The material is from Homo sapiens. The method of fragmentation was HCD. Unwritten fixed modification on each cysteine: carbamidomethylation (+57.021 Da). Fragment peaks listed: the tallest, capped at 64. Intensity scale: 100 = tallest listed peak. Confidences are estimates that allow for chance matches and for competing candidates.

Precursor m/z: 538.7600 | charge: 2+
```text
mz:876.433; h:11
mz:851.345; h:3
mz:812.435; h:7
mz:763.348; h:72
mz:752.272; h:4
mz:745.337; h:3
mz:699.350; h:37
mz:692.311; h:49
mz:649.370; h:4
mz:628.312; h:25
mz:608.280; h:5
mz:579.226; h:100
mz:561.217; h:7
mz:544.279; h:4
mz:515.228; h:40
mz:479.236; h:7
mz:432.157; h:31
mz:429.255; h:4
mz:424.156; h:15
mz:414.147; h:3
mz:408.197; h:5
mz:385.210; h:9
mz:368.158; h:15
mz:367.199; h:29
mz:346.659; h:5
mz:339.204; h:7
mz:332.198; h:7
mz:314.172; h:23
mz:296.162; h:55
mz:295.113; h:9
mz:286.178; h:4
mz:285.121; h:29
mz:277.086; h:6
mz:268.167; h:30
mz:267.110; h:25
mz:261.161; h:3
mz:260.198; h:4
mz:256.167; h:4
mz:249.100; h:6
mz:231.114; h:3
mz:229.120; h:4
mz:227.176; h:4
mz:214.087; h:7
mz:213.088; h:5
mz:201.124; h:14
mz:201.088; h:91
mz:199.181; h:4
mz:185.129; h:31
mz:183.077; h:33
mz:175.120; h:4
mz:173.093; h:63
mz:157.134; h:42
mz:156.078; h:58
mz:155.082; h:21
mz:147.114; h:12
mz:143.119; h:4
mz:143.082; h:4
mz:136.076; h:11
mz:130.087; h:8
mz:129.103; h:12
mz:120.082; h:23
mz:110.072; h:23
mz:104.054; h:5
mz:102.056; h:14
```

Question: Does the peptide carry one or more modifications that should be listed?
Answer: Yes: oxidation on M7.

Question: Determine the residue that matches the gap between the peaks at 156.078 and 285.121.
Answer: Taking the difference yields 129.043, in agreement with glutamate (E), residue mass 129.043.

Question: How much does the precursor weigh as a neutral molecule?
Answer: With 1.00728 as the proton mass, (m/z − 1.00728) × 2 = 1075.505 Da.

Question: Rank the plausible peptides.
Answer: EAIAIFM[Oxidation]EH
Confidence: 0.99

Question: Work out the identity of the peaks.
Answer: 579.23 is y4 | 201.09 is b2 | 763.35 is y6 | 173.09 is a2 | 156.08 is y1 | 296.16 is b3-18 | 692.31 is y5 | 157.13 is internal AI-28 | 515.23 is y4-64 | 699.35 is y6-64 | 183.08 is b2-18 | 432.16 is y3 | 185.13 is internal AI | 285.12 is y2 | 367.20 is b4-18 | 267.11 is y2-18 | 628.31 is y5-64 | 314.17 is b3 | 110.07 is imm(H) | 120.08 is imm(F) | 368.16 is y3-64 | 424.16 is internal FM[Oxidation]E | 102.06 is a1 | 876.43 is y7 | 385.21 is b4 | 295.11 is internal FM[Oxidation] | 812.44 is y7-64 | 479.24 is internal AIFM[Oxidation] | 332.20 is internal AIF | 561.22 is y4-18 | 277.09 is internal M[Oxidation]E | 346.66 is y5^2 | 408.20 is internal IFM[Oxidation] | 104.05 is imm(M) | 286.18 is a3 | 256.17 is internal AIA | 261.16 is internal IF | 745.34 is y6-18 | 414.15 is y3-18

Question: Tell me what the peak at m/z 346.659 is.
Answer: The ion y5^2 gives the peak at m/z 346.659; it corresponds to the last 5 residues (IFMEH), charge 2+.

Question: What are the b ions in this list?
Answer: b2, b3 and b4.

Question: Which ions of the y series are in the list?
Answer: y1, y2, y3, y4, y5, y6 and y7.

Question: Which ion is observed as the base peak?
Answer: mz=579.226; ion=y4; description=the last 4 residues (FMEH), charge 1+